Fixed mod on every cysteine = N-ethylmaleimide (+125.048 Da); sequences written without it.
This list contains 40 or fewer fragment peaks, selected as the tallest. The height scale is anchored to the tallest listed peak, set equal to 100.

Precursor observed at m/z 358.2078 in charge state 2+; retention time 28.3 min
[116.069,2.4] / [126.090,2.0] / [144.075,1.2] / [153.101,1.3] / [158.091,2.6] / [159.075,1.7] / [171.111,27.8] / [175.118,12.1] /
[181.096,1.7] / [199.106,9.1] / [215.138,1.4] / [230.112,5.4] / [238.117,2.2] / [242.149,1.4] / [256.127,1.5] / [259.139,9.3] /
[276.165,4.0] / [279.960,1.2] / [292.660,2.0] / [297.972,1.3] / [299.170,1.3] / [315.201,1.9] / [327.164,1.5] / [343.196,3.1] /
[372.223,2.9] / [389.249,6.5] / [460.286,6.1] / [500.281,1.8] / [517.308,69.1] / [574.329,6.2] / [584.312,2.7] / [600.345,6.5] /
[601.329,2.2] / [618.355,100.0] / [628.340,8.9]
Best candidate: PTGAITR
Est. probability: 99%
Chemical formula: C30H54N10O10
Theoretical neutral mass: 714.4024 Da
Share of listed intensity explained: 90%
Order not shown by the fragments: none
Annotated peaks: 175.118 y1 | 276.165 y2 | 389.249 y3 | 460.286 y4 | 517.308 y5 | 618.355 y6 | 199.106 b2 | 256.127 b3 | 327.164 b4 | 158.091 y1-NH3 | 259.139 y2-NH3 | 372.223 y3-NH3 | 500.281 y5-NH3 | 600.345 y6-H2O | 601.329 y6-NH3 | 181.096 b2-H2O | 238.117 b3-H2O | 171.111 a2 | 299.170 a4 | 159.075 internal-TG | 215.138 internal-IT | 230.112 internal-TGA | 242.149 internal-GAI | 343.196 internal-TGAI

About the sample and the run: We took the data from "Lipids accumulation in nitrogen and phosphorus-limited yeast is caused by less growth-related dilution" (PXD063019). The study's record names Yarrowia lipolytica and Rhodotorula toruloides. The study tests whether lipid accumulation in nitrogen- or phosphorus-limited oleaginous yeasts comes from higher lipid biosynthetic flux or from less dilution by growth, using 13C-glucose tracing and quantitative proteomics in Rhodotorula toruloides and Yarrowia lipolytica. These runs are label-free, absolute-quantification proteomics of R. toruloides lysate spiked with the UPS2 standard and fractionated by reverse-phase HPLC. Experimental condition: strain: IFO0880; material: cells; method: label-free data-dependent acquisition, Orbitrap Fusion Lumos. The digest was prepared with trypsin. The data were collected using HCD fragmentation.